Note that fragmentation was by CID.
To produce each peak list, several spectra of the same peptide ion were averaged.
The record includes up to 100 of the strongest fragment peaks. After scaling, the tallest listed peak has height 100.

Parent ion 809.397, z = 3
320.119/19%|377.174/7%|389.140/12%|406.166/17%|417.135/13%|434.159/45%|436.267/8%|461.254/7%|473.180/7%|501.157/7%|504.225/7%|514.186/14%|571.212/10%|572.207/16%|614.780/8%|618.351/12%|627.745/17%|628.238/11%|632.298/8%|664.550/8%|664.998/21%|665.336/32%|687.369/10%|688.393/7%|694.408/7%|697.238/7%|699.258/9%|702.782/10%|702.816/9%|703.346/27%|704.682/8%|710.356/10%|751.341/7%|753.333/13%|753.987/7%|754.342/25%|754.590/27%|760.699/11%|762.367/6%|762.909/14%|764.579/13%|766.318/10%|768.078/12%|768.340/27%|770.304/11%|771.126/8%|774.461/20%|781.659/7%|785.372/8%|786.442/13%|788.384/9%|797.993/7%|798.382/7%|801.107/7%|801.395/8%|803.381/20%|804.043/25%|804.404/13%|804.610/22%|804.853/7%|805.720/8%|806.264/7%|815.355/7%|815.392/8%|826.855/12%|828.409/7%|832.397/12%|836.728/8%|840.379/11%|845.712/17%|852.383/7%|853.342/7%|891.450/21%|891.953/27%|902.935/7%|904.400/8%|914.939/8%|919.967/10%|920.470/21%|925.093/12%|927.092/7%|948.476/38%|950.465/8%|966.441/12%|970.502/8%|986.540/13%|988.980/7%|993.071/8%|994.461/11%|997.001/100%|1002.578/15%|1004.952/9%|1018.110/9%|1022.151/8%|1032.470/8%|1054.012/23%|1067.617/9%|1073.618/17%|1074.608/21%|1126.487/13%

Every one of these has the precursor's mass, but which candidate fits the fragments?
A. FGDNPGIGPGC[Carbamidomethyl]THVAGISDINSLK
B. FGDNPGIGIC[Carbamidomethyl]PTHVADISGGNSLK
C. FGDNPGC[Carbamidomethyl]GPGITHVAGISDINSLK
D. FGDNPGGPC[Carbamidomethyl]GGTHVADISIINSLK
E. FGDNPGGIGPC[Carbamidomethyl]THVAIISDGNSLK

Option D.

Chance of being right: 99%
Fragment assignments:
- 320.12: b3
- 406.17: a4
- 417.14: b4-NH3
- 434.16: b4
- 461.25: y4
- 473.18: internal PC[Carbamidomethyl]GGT
- 514.19: b5-NH3
- 571.21: b6-NH3
- 627.75: b13++
- 628.24: b7-NH3
- 762.91: y15++
- 770.30: b16++
- 774.46: y7
- 803.38: precursor-H2O+++
- 826.86: b17++
- 891.45: y17++
- 891.95: y17++ 13C
- 919.97: y18++
- 920.47: y18++ 13C
- 948.48: y19++
- 997.00: y20++
- 1002.58: y9
- 1054.01: y21++
- 1073.62: y10
- 1074.61: y10 13C